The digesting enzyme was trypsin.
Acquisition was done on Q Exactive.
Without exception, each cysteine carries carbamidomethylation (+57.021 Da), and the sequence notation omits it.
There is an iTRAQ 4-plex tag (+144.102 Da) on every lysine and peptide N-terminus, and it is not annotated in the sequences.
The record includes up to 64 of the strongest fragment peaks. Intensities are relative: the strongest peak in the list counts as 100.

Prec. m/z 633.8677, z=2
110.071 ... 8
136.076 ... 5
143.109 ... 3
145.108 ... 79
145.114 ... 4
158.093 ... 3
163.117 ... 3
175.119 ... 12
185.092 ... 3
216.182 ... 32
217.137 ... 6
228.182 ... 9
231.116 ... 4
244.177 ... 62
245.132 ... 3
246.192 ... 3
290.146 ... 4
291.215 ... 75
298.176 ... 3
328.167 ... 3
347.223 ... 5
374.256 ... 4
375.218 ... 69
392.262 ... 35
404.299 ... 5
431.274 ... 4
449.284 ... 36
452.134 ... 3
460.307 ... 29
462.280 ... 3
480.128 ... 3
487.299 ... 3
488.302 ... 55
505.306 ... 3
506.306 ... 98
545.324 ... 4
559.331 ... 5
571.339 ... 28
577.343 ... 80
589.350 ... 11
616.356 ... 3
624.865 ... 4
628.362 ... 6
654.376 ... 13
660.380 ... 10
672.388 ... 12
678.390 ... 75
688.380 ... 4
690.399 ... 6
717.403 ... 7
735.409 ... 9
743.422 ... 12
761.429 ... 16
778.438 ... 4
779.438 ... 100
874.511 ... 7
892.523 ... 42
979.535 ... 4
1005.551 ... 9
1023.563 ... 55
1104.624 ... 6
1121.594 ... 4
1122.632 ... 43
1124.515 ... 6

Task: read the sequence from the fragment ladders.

At charge 2+, a precursor m/z of 633.8677 gives a neutral mass of 1265.721 Da.

y series, read from the C-terminus, beginning at water plus a proton (19.018):
y1 291.215: +272.197 = K(+144.10)
y2 392.262: +101.047 = T
y3 449.284: +57.022 = G
y4 506.306: +57.022 = G
y5 577.343: +71.037 = A
y6 678.390: +101.047 = T
y7 779.438: +101.048 = T
y8 892.523: +113.085 = L/I
y9 1023.563: +131.040 = M
Delta (MH+ - last y): 243.17 = V with the terminal +144.10

The b ions, taken from the N-terminus, build up from a proton (1.007):
b1 244.177: +243.170 = V with the terminal +144.10
b2 375.218: +131.041 = M
b3 488.302: +113.084 = L/I
b4 589.350: +101.048 = T
b5 690.399: +101.049 = T
b6 761.429: +71.030 = A

The matching peptide is VMLTTAGGTK; 1265.726 Da is its calculated mass. Telling L from I takes more than these masses.

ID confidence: 99%
What each peak is: y1 = 291.215, y2 = 392.262, y3 = 449.284, y4 = 506.306, y5 = 577.343, y6 = 678.390, y7 = 779.438, y8 = 892.523, y9 = 1023.563, b1 = 244.177, b2 = 375.218, b3 = 488.302, b4 = 589.350, b5 = 690.399, b6 = 761.429, y2-H2O = 374.256, y3-H2O = 431.274, y5-H2O = 559.331, y6-H2O = 660.380, y8-H2O = 874.511, y9-H2O = 1005.551, b4-H2O = 571.339, b5-H2O = 672.388, b6-H2O = 743.422, a1 = 216.182, a2 = 347.223, a3 = 460.307, p-H2O²⁺ = 624.865, int(ML-CO) = 217.137, int(ML) = 245.132, whole tag = 145.108